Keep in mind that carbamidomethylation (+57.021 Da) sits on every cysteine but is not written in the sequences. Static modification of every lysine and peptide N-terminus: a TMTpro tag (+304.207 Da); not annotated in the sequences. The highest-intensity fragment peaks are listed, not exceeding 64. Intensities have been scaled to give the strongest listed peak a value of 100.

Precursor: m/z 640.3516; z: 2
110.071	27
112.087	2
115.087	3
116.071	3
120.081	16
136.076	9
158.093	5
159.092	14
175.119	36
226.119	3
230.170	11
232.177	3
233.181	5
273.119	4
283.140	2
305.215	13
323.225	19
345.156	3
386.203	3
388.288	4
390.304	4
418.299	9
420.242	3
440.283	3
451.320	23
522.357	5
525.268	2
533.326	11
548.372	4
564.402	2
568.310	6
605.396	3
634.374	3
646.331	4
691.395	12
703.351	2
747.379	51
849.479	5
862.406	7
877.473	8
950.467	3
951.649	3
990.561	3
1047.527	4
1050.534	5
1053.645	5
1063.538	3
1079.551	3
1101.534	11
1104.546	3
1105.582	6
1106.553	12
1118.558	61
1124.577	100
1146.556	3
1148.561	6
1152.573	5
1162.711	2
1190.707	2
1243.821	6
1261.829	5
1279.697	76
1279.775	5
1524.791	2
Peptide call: IDTGWLDR
ID confidence: 99%
Monoisotopic mass: 1278.6893 Da
Precursor error: -0.5 ppm
Explained intensity: 41%
Protein: Acetyl-CoA carboxylase 1 (Acaca, P11497)
Residues: 607-614
Neutral mass: 1278.689 Da
Residues whose order the peaks leave open: none
Fragment matches:
parent 1279.697
y6 747.379
y1 175.119
immonium W 159.092
cleaved tag 305.215
b4 691.395
b2 533.326
b1 418.299
b5 877.473
y7 862.406
b7 1105.582
a5 849.479
y1-17 158.093
a1 390.304
y2-17 273.119
y5 646.331
TGW internal 345.156
b3 634.374
b6 990.561
y3-17 386.203
immonium R-17 112.087

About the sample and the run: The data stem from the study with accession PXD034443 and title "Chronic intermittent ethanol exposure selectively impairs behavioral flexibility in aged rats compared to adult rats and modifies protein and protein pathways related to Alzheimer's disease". The sample was prepared from Rattus norvegicus. Sample conditions: material: hippocampus; time: young adult (8 weeks old at start); tmt mix: ethanol gavage and water gavage rats; fraction: 1. Digestion enzyme: trypsin. Acquisition instrument: Q Exactive HF.